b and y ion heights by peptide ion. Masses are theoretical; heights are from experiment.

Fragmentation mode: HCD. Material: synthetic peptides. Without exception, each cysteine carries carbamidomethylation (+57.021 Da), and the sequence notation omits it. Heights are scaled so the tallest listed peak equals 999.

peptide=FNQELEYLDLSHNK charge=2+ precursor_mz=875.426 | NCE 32
1488.733 ... 208 "y12"
1360.674 ... 479 "y11"
1231.632 ... 541 "y10"
1118.548 ... 937 "y9"
989.505 ... 999 "y8"
826.442 ... 687 "y7"
713.358 ... 770 "y6"
598.331 ... 749 "y5"
519.220 ... 270 "b4"
485.247 ... 812 "y4"
398.215 ... 416 "y3"
390.177 ... 583 "b3"
262.119 ... 833 "b2"
261.156 ... 416 "y2"

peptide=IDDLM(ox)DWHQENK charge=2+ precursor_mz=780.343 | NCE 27
1446.595 ... 71 "y11"
1413.574 ... 143 "b11"
1331.568 ... 143 "y10"
1299.531 ... 214 "b10"
1216.542 ... 143 "y9"
1170.488 ... 143 "b9"
1103.458 ... 571 "y8"
1042.430 ... 214 "b8"
956.422 ... 714 "y7"
905.371 ... 71 "b7"
841.395 ... 571 "y6"
723.801 ... 714 "y11^2"
719.292 ... 214 "b6"
666.288 ... 999 "y10^2"
655.316 ... 642 "y5"
608.774 ... 500 "y9^2"
604.265 ... 143 "b5"
552.232 ... 143 "y8^2"
518.257 ... 428 "y4"
457.229 ... 143 "b4"
390.198 ... 214 "y3"
344.145 ... 999 "b3"
261.156 ... 571 "y2"
229.118 ... 285 "b2"
147.113 ... 214 "y1"

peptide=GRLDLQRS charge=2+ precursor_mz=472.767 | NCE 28
731.405 ... 613 "y6"
683.383 ... 227 "b6"
618.321 ... 318 "y5"
555.325 ... 340 "b5"
503.294 ... 999 "y4"
442.241 ... 999 "b4"
420.246 ... 613 "b7^2"
390.210 ... 114 "y3"
262.151 ... 68 "y2"
214.130 ... 159 "b2"
106.050 ... 68 "y1"

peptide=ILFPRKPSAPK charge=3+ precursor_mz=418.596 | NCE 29
880.536 ... 100 "y8"
627.382 ... 10 "y6"
570.848 ... 719 "y10^2"
514.306 ... 999 "y9^2"
499.287 ... 20 "y5"
440.772 ... 350 "y8^2"
402.235 ... 10 "y4"
315.203 ... 20 "y3"
244.166 ... 250 "y2"
227.175 ... 130 "b2"
147.113 ... 30 "y1"

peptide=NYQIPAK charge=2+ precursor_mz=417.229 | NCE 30
719.409 ... 70 "y6"
556.345 ... 150 "y5"
428.287 ... 270 "y4"
406.172 ... 80 "b3"
360.208 ... 30 "y6^2"
315.203 ... 999 "y3"
278.114 ... 70 "b2"
218.150 ... 100 "y2"
147.113 ... 150 "y1"

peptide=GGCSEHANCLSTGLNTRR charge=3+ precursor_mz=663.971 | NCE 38
973.325 ... 50 "b9"
858.416 ... 350 "y15^2"
817.464 ... 50 "y7"
814.900 ... 200 "y14^2"
813.294 ... 30 "b8"
750.378 ... 589 "y13^2"
699.252 ... 90 "b7"
681.849 ... 999 "y12^2"
646.330 ... 480 "y11^2"
628.214 ... 30 "b6"
589.309 ... 40 "y10^2"
546.311 ... 30 "y4"
509.294 ... 50 "y9^2"
452.752 ... 40 "y8^2"
409.236 ... 40 "y7^2"
358.712 ... 30 "y6^2"
275.081 ... 260 "b3"
175.119 ... 460 "y1"
115.050 ... 110 "b2"

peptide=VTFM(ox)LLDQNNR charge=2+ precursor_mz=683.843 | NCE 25
1267.610 ... 30 "y10"
1166.562 ... 210 "y9"
1078.524 ... 20 "b9"
1019.494 ... 330 "y8"
964.481 ... 20 "b8"
872.458 ... 689 "y7"
836.422 ... 70 "b7"
759.374 ... 879 "y6"
721.395 ... 140 "b6"
646.290 ... 999 "y5"
634.309 ... 170 "y10^2"
608.311 ... 200 "b5"
583.785 ... 809 "y9^2"
531.263 ... 300 "y4"
510.251 ... 180 "y8^2"
495.227 ... 270 "b4"
403.205 ... 190 "y3"
348.192 ... 80 "b3"
289.162 ... 80 "y2"
201.123 ... 160 "b2"
175.119 ... 60 "y1"

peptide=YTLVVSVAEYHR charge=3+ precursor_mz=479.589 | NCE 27
1059.558 ... 120 "y9"
960.490 ... 659 "y8"
861.421 ... 919 "y7"
774.389 ... 340 "y6"
675.321 ... 999 "y5"
663.371 ... 10 "b6"
637.349 ... 360 "y11^2"
604.284 ... 400 "y4"
586.825 ... 749 "y10^2"
576.339 ... 20 "b5"
530.283 ... 539 "y9^2"
480.749 ... 869 "y8^2"
477.271 ... 70 "b4"
475.241 ... 270 "y3"
431.214 ... 380 "y7^2"
387.698 ... 130 "y6^2"
378.202 ... 60 "b3"
338.164 ... 160 "y5^2"
312.178 ... 120 "y2"
302.646 ... 10 "y4^2"
265.118 ... 529 "b2"
238.124 ... 150 "y3^2"
175.119 ... 140 "y1"

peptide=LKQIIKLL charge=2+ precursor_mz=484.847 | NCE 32
855.603 ... 80 "y7"
837.592 ... 70 "b7"
727.508 ... 569 "y6"
724.508 ... 250 "b6"
599.449 ... 240 "y5"
596.413 ... 699 "b5"
486.365 ... 310 "y4"
483.329 ... 809 "b4"
428.305 ... 490 "y7^2"
419.300 ... 140 "b7^2"
373.281 ... 689 "y3"
370.245 ... 949 "b3"
362.758 ... 180 "b6^2"
245.186 ... 410 "y2"
242.186 ... 999 "b2"
132.102 ... 480 "y1"

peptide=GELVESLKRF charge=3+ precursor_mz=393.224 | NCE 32
878.509 ... 160 "y7"
779.441 ... 999 "y6"
650.398 ... 679 "y5"
563.366 ... 140 "y4"
496.300 ... 100 "y8^2"
450.282 ... 220 "y3"
439.758 ... 310 "y7^2"
390.224 ... 200 "y6^2"
325.703 ... 150 "y5^2"
322.187 ... 110 "y2"
300.155 ... 20 "b3"
282.187 ... 30 "y4^2"
187.071 ... 250 "b2"
166.086 ... 30 "y1"